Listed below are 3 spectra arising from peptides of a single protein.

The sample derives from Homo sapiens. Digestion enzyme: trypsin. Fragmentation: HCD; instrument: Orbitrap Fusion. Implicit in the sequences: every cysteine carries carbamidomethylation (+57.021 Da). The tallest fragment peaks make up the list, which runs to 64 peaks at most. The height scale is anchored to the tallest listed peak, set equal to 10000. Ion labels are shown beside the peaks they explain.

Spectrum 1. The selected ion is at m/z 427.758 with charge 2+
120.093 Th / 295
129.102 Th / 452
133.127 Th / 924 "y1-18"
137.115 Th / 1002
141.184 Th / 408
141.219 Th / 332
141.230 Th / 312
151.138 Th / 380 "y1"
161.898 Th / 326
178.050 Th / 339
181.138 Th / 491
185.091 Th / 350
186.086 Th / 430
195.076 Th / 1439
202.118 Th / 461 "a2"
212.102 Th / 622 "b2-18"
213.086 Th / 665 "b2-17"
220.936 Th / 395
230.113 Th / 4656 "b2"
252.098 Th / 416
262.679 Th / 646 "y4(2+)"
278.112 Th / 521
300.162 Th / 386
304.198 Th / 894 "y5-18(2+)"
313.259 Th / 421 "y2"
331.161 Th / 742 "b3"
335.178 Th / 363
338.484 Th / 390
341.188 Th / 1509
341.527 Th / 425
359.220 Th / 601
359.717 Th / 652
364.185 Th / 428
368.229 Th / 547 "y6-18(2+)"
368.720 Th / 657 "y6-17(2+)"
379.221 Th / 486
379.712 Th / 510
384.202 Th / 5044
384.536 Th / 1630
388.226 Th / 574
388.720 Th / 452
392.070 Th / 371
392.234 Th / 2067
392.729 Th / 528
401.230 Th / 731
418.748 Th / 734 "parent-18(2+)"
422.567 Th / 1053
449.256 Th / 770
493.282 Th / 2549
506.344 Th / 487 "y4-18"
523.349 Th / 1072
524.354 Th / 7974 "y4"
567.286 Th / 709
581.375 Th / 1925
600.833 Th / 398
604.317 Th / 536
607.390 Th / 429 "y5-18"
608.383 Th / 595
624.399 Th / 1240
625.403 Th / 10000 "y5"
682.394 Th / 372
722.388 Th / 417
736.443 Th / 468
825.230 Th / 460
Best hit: TQTPNR(+6.02)K(+4.03)
Match probability: 95%
Competing matches: none in contention

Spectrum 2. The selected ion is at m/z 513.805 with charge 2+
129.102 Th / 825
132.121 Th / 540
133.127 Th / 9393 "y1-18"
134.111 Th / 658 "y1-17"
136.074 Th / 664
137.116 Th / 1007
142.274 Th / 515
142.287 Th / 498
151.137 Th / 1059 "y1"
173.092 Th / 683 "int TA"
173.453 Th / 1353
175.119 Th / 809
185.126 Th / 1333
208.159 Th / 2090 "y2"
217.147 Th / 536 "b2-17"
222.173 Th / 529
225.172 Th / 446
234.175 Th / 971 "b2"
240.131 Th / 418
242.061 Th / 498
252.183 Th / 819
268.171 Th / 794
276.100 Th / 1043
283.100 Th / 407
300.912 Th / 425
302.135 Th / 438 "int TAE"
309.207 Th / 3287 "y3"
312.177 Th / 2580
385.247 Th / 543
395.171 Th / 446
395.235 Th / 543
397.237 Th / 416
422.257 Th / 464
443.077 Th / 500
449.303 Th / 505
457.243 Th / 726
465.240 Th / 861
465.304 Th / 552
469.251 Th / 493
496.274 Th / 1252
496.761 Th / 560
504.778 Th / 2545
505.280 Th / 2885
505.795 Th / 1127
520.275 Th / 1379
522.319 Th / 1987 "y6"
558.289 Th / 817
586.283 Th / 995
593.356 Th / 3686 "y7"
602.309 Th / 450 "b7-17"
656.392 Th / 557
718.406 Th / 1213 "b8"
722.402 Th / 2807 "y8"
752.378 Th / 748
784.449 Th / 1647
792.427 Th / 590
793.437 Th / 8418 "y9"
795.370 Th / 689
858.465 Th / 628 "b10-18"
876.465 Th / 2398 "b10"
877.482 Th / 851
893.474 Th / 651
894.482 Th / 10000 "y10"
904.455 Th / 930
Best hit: K(+4.03)TAEAGGVTGK(+4.03)
Match probability: 99%
Competing matches: none in contention

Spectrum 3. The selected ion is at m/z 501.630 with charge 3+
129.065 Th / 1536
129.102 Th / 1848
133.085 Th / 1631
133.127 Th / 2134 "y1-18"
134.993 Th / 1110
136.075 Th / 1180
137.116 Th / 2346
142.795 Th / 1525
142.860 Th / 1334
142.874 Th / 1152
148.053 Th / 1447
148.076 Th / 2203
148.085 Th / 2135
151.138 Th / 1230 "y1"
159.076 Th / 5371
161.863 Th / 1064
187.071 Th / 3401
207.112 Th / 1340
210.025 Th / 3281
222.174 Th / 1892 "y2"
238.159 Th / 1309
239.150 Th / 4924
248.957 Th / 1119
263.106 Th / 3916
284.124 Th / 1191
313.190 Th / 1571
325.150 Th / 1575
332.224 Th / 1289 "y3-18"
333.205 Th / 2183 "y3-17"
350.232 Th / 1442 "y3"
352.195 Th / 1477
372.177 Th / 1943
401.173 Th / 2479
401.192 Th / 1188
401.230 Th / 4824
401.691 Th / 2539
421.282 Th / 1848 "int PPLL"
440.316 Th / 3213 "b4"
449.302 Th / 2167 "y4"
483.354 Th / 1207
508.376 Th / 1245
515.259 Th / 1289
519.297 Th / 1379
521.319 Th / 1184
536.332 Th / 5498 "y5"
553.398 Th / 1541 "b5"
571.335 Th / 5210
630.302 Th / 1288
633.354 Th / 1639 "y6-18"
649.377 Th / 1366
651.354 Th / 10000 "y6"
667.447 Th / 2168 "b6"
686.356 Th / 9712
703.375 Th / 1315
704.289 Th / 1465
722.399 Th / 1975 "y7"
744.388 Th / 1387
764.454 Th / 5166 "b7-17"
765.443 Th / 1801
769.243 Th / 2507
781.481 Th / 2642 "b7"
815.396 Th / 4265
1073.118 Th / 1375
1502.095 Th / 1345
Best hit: K(+4.03)PPLLNNADSVQAK(+4.03)
Match probability: 99%
Competing matches: none in contention

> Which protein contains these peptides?
Poly [ADP-ribose] polymerase 1 (PARP1, P09874).

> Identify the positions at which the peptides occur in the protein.
KTAEAGGVTGK (87-97), TQTPNRK (325-331), KPPLLNNADSVQAK (748-761).

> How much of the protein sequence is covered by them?
The sequence coverage is 32 of 1014 residues, equal to 3%.